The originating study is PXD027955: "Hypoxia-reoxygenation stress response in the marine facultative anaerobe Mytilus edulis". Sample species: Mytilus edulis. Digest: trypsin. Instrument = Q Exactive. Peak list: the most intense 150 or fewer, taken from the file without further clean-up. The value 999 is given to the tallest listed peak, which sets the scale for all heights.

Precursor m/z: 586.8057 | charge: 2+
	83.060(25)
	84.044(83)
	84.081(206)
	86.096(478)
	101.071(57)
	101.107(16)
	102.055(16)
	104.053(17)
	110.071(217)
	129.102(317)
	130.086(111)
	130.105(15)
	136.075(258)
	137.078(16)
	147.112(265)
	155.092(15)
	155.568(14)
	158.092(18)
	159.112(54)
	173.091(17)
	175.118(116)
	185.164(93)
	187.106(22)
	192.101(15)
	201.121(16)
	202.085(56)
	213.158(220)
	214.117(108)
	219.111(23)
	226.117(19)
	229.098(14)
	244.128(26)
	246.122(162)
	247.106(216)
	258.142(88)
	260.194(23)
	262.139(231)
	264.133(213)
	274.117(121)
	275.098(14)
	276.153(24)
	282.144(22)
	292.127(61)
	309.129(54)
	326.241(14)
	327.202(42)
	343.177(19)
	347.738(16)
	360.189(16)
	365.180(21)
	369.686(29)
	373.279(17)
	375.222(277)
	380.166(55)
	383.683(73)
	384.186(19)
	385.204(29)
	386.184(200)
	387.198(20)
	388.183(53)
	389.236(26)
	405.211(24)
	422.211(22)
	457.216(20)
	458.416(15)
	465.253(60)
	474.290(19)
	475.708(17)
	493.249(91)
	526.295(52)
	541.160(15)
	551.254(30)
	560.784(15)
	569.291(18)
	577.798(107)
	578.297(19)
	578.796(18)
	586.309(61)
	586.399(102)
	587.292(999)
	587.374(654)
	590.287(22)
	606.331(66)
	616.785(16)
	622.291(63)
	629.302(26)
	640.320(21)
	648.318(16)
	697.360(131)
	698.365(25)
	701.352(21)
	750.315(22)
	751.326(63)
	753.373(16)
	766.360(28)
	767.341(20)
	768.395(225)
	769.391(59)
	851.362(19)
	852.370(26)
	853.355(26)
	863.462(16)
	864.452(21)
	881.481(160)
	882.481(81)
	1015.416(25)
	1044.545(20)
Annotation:
mz,ion
147.112,y1
276.153,y2
389.236,y3
526.295,y4
697.360,y6
768.395,y7
881.481,y8
1044.545,y9
292.127,b2
405.211,b3
129.102,y1-H2O
130.086,y1-NH3
258.142,y2-H2O
863.462,y8-H2O
864.452,y8-NH3
274.117,b2-H2O
275.098,b2-NH3
387.198,b3-H2O
388.183,b3-NH3
629.302,b6-H2O
766.360,b7-H2O
767.341,b7-NH3
383.683,b7-H2O++
101.071,a1
264.133,a2
577.798,precursor-H2O++
309.129,int. GNH
380.166,int. AGNH
422.211,int. GNHL
84.044,immonium E-H2O
84.081,immonium K-NH3
86.096,immonium L/I
101.107,immonium K
102.055,immonium E
110.071,immonium H
136.075,immonium Y
130.105,y1-H2O isotope
137.078,immonium Y isotope
384.186,b7-H2O++ isotope
578.297,precursor-H2O++ isotope
578.796,precursor-H2O++ 2nd isotope
698.365,y6 isotope
769.391,y7 isotope
882.481,y8 isotope
Top hit: QYLAGNHLEK
How sure: 99%
PTMs: none; Chemical formula: C52H81N15O16; Calculated mass: 1171.5986 Da; Precursor error: -1.5 ppm; Cleavages seen: 8 of 9; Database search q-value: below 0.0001; Observed mass: 1171.597 Da; Stretches of unproven order: G5-N6